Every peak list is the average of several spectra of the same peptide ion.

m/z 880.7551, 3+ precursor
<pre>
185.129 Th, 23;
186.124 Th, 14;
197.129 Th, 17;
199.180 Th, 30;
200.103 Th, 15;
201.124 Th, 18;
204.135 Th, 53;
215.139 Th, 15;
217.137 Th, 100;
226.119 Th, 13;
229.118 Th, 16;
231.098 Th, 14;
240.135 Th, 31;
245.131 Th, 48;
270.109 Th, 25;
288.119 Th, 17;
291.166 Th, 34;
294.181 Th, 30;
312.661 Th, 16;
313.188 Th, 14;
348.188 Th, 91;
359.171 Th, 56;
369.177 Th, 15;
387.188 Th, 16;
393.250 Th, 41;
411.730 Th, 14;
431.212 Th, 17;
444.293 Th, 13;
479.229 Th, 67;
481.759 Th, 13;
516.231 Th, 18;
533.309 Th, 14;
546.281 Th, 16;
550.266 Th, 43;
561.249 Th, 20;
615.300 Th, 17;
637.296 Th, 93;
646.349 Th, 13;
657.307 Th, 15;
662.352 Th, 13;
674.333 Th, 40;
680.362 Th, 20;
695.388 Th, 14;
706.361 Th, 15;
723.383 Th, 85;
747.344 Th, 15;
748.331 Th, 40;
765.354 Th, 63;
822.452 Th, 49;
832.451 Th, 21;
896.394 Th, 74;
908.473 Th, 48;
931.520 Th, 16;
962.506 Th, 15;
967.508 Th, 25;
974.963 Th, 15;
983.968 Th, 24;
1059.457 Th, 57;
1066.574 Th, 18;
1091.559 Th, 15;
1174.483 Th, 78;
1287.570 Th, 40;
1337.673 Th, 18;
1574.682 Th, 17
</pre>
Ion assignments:
- y2, 204.14
- y3, 291.17
- y4, 348.19
- y5, 479.23
- y6, 550.27
- y7, 637.30
- y8, 765.35
- y9, 896.39
- y10, 1059.46
- y11, 1174.48
- y12, 1287.57
- y15, 1574.68
- y19++, 983.97
- b2, 245.13
- b6, 674.33
- b9, 967.51
- b10, 1066.57
- y2-H2O, 186.12
- y8-H2O, 747.34
- y8-NH3, 748.33
- y19-H2O++, 974.96
- b6-NH3, 657.31
- a2, 217.14
- PV internal, 197.13
- LD-CO internal, 201.12
- LD internal, 229.12
- TE internal, 231.10
- GTE-H2O internal, 270.11
- GTE internal, 288.12
- PPV internal, 294.18
- PFN internal, 359.17
- VGTE internal, 387.19
- PPVV internal, 393.25
Best match: MIPFNAPPVVGTELDYMQSAMGSGK, probability 99%
PTMs: none | Elemental formula: C116H182N28O36S3 | Intensity explained: 67% | Cleavages seen: 15 of 24 | Protein: dTDP-4-amino-4,6-dideoxygalactose transaminase (wecE, P27833) | Protein positions: 1-25 | Taxon: Escherichia coli | Residues the ladder does not order: M1-I2, P3-A6, P7-V9, G11-E13, G24-K25

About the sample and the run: The biological material was derived from Escherichia coli. Fragmentation type: HCD.